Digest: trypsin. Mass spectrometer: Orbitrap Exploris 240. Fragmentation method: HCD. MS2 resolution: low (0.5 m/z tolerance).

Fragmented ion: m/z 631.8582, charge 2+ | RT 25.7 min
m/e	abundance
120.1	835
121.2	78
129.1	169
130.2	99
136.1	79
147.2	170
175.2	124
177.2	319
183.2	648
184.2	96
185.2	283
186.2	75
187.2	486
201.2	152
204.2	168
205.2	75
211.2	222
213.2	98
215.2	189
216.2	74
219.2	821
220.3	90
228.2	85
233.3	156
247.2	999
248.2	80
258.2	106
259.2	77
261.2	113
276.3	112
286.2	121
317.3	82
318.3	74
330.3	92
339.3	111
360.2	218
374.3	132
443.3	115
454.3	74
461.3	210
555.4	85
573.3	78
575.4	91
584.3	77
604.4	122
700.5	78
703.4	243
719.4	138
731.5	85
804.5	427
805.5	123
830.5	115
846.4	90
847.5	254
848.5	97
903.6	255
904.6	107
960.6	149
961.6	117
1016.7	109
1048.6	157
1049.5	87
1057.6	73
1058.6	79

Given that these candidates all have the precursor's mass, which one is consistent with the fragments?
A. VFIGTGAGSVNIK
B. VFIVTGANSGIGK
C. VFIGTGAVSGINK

It's B: VFIVTGANSGIGK. Matched b and y ion counts: 9 for A, 12 for B and 9 for C.

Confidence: very strong, 99%
Fragment annotation:
b2: 247.2
immonium F: 120.1
a2: 219.2
y2-NH3: 187.2
y9: 804.5
y10: 903.6
y8: 703.4
b3: 360.2
y5: 461.3
y1: 147.2
y1-H2O: 129.1
y2: 204.2
y4: 374.3
y9 M+1: 805.5
y5-H2O or y10-H2O 2+: 443.3
y11: 1016.7
y10 M+1: 904.6
y6: 575.4
y3: 317.3
y12-H2O 2+: 573.3